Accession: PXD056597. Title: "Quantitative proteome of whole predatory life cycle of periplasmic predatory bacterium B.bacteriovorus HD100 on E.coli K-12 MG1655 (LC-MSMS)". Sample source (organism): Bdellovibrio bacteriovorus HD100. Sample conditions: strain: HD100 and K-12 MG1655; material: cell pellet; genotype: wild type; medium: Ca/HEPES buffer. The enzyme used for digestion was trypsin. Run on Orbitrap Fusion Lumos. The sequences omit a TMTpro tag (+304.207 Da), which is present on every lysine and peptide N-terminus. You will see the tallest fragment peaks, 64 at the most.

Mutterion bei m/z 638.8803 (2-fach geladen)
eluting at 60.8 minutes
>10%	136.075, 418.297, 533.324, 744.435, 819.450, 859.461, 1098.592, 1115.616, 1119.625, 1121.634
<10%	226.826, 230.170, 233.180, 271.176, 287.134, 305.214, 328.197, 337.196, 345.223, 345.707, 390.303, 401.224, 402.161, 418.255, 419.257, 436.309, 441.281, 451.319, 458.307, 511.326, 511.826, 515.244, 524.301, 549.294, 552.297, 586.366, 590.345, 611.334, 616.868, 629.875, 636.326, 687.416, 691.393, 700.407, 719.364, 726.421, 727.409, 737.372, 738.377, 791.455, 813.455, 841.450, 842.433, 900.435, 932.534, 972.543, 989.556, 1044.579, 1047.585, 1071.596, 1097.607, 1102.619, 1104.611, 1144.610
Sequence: LDGTQLGLR, probability 99%
Molecular formula: C49[13C]7H98N14[15N]2O17
Precursor mass error: -0.9 ppm
Explained intensity: 50%
Bond coverage: 7 of 8
Assigned peaks: y7 (744.435) | y8 (859.461) | b2 (533.324) | b1 (418.297) | b5 (819.450) | b7 (989.556) | a1 (390.303) | whole tag (305.214) | y8-NH3 (842.433) | y3-NH3 (328.197) | b6 (932.534) | y4-NH3 (441.281) | y8-H2O (841.450) | prec-H2O++ (629.875) | y4 (458.307) | b4 (691.393) | y3 (345.223) | b3 (590.345) | y7-NH3 (727.409) | a5 (791.455) | y7-H2O (726.421) | y6 (687.416) | y2-NH3 (271.176) | y5 (586.366) | int GTQ (287.134) | int DGTQ (402.161)